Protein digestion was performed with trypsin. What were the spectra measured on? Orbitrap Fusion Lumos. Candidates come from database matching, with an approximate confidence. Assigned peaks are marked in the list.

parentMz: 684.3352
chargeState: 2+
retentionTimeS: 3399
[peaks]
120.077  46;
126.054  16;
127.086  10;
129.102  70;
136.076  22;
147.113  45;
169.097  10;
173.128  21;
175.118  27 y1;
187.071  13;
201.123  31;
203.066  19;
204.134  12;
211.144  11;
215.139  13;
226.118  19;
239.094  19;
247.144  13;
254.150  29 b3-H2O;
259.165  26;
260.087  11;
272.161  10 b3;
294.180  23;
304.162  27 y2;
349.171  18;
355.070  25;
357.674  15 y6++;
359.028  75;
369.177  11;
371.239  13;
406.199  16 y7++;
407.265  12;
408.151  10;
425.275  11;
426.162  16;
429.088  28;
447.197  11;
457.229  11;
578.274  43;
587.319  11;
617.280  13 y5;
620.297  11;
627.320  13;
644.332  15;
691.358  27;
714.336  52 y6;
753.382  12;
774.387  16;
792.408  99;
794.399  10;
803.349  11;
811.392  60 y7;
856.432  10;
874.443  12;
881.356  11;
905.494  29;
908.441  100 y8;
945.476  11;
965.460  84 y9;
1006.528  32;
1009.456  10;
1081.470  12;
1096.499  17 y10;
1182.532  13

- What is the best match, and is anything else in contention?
  GTLMGPPPPTDER (prob. 0.99)

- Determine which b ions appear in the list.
  b3.